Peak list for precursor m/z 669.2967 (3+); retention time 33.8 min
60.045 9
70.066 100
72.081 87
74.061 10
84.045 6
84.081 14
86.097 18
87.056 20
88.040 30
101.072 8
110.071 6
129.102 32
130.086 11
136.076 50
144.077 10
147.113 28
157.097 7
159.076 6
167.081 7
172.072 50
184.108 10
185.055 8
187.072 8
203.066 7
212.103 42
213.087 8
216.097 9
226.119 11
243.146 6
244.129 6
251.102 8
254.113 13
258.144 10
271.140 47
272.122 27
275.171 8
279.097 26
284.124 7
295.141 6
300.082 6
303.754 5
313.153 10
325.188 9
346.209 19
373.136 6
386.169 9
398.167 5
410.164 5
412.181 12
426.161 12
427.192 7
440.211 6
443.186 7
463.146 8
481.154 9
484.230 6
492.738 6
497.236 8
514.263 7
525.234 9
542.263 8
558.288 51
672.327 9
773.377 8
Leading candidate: NGVDGVYDSDPNTNPDAQK (99%)
PTMs: none
Intensity explained: 90%
Bonds covered: 12 of 18
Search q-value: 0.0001
Taxon: Fructobacillus tropaeoli
Observed mass: 2004.868 Da
Identified fragments: 147.113 -> y_1; 74.061 -> y_1++; 275.171 -> y_2; 346.209 -> y_3; 558.288 -> y_5; 672.327 -> y_6; 773.377 -> y_7; 492.738 -> y_9++; 172.072 -> b_2; 271.140 -> b_3; 386.169 -> b_4; 443.186 -> b_5; 542.263 -> b_6; 129.102 -> y_1-H2O; 130.086 -> y_1-NH3; 258.144 -> y_2-NH3; 484.230 -> y_9-NH3++; 254.113 -> b_3-NH3; 426.161 -> b_5-NH3; 525.234 -> b_6-NH3; 87.056 -> a_1; 144.077 -> a_2; 243.146 -> a_3; 514.263 -> a_6; 157.097 -> internal-GV; 159.076 -> internal-DA-CO; 184.108 -> internal-PN-CO; 185.055 -> internal-DS-H2O; 187.072 -> internal-DA; 203.066 -> internal-DS; 212.103 -> internal-PN; 213.087 -> internal-DP; 216.097 -> internal-NT; 251.102 -> internal-YD-CO; 272.122 -> internal-GVD; 279.097 -> internal-YD; 284.124 -> internal-PDA; 295.141 -> internal-PNT-H2O; 313.153 -> internal-PNT; 398.167 -> internal-NPDA; 412.181 -> internal-PDAQ; 427.192 -> internal-PNTN; 481.154 -> internal-YDSD; 60.045 -> immonium S; 70.066 -> immonium P; 72.081 -> immonium V; 84.045 -> immonium Q-NH3; 84.081 -> immonium K-NH3; 88.040 -> immonium D; 101.072 -> immonium Q; 136.076 -> immonium Y

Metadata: Sample: Fructobacillus tropaeoli. Recorded for this sample: strain: CRL 2034; material: cell-free extract; medium: MRSf; time: 24 h growth; extract: size-exclusion chromatography selenium peak fraction, trypsin digest. Protein cleavage by trypsin. These are HCD spectra acquired on Q Exactive HF.